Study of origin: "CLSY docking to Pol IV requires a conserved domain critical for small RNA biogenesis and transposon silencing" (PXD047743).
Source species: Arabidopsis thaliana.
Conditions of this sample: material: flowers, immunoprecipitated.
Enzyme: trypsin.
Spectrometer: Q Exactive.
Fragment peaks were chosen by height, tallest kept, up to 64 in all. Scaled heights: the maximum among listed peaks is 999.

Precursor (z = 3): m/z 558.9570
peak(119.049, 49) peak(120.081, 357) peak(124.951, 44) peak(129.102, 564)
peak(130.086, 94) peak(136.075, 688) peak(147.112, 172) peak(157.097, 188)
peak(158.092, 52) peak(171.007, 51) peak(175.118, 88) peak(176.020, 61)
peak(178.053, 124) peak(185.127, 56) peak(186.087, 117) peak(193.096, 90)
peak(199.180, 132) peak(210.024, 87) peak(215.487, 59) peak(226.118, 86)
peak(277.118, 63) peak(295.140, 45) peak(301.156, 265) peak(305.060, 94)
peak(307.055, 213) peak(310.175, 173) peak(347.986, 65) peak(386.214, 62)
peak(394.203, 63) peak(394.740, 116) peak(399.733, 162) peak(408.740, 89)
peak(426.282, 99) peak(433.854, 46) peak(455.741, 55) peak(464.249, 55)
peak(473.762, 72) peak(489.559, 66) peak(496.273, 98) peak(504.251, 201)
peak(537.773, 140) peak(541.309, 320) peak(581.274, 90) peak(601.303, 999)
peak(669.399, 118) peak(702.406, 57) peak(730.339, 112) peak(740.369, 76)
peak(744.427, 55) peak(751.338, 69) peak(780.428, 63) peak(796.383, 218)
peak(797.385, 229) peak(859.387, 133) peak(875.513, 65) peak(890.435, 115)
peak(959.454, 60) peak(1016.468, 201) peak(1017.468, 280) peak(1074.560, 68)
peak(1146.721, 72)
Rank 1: GRVIDKFEEPGGQSR
Reliability: high, 99%
Elemental formula: C71H115N23O24
Monoisotopic mass: 1673.8485 Da
Intensity explained: 37%
Residues whose order the peaks leave open: G1-I4, G11-S14
Annotated peaks: imm. F = 120.08; y1-NH3 = 158.09; y1 = 175.12; y6 2+ = 301.16; b7-H2O 2+ = 399.73; b7 2+ = 408.74; b4 = 426.28; b8-H2O 2+ = 464.25; y5 = 504.25; b9 2+ = 537.77; b5 = 541.31; y6 = 601.30; b6 = 669.40; y7 = 730.34; y8 = 859.39; b9 = 1074.56